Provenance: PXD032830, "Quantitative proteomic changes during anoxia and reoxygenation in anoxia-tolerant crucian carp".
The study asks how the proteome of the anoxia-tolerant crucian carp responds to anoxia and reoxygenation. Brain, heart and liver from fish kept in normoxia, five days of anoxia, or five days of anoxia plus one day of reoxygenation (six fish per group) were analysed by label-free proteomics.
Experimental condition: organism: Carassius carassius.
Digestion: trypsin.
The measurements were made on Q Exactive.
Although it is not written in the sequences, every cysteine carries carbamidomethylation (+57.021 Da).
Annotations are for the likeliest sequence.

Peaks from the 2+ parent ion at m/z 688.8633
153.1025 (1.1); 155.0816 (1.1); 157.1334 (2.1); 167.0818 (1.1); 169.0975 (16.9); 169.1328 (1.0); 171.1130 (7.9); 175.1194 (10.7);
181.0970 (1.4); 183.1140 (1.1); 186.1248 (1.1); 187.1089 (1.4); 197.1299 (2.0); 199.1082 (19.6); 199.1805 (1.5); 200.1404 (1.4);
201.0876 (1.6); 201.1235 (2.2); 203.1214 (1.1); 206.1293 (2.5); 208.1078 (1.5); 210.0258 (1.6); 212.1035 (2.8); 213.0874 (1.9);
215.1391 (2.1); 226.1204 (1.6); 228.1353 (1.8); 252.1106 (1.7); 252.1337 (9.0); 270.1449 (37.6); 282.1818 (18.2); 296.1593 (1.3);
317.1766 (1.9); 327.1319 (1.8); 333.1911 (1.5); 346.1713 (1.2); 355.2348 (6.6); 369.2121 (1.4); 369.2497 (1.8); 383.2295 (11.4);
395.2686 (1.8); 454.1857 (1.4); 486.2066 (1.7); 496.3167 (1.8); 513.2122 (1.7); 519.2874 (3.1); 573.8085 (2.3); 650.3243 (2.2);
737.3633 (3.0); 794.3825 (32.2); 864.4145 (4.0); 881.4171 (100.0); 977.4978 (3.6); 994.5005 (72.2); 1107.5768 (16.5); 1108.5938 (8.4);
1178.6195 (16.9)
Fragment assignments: PA internal at 169.0975; a2+ at 171.1130; y1+ at 175.1194; b2-H2O+ at 181.0970; LS-H2O internal at 183.1140; SV internal at 187.1089; b2+ at 199.1082; LS internal at 201.1235; b3-H2O+ at 252.1337; b3+ at 270.1449; PAL internal at 282.1818; y3+ at 333.1911; a4+ at 355.2348; b4+ at 383.2295; PALL internal at 395.2686; b5+ at 496.3167; y5+ at 519.2874; y6+ at 650.3243; y7+ at 737.3633; y8+ at 794.3825; y9+ at 881.4171; y10+ at 994.5005; y11+ at 1107.5768; y12+ at 1178.6195
Candidates, best first: {"TPALLSGSMSVSAR": "99%"}
Modified residues: none
Calculated monoisotopic mass: 1375.7129 Da
Error: -0.7 ppm
Matched intensity: 86%
Backbone bonds with an ion: 10 of 13
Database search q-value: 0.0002
Measured neutral mass: 1375.712 Da
Order taken from the database: T1-P2, S10-V11, S12-A13